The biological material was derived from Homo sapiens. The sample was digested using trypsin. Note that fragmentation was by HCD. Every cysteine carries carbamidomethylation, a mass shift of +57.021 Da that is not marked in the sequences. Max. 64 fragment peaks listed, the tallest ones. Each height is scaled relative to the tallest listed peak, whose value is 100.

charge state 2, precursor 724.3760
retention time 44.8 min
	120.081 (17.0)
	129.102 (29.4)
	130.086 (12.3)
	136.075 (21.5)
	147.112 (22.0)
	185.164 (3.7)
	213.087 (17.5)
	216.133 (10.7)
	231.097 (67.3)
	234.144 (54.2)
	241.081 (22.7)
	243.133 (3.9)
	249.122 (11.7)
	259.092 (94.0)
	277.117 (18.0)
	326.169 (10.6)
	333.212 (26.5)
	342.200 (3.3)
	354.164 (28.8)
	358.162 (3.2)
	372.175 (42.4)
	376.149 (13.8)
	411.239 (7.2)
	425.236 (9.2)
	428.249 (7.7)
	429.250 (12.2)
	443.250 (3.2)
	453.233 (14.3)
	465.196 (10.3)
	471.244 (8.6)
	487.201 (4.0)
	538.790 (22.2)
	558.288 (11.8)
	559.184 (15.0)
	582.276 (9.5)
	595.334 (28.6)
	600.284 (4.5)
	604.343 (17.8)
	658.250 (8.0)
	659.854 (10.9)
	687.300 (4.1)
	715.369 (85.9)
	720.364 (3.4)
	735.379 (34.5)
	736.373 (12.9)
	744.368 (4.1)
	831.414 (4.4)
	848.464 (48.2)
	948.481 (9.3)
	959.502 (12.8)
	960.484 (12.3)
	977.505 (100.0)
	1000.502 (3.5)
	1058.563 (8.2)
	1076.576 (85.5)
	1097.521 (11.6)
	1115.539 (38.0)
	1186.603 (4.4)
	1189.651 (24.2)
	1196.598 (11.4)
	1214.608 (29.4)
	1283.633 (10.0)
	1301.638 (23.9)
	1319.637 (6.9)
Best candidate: EEIVELMRDVSK - 99%
Modified residues: none | Molecular formula: C61H106N16O22S | Precursor error: -1.0 ppm | Bonds covered: 11 of 11 | Source protein: Caspase-3 (CASP3, P42574) | Species: Homo sapiens | Precursor neutral mass: 1446.737 Da | Residues whose order the peaks leave open: none
Peak assignments: y1 = 147.112; y2 = 234.144; y3 = 333.212; y5 = 604.343; y6 = 735.379; y7 = 848.464; y8 = 977.505; y9 = 1076.576; y9^2 = 538.790; y10 = 1189.651; y10^2 = 595.334; y11^2 = 659.854; b2 = 259.092; b3 = 372.175; b4 = 471.244; b5 = 600.284; b8 = 1000.502; b9 = 1115.539; b10 = 1214.608; b11 = 1301.638; y1-H2O = 129.102; y1-NH3 = 130.086; y2-H2O = 216.133; y8-H2O = 959.502; y8-NH3 = 960.484; y9-H2O = 1058.563; b2-H2O = 241.081; b3-H2O = 354.164; b4-H2O = 453.233; b5-H2O = 582.276; b9-H2O = 1097.521; b10-H2O = 1196.598; b11-H2O = 1283.633; a2 = 231.097; a4 = 443.250; a10 = 1186.603; parent-H2O^2 = 715.369; int(EI) = 243.133; int(EIV) = 342.200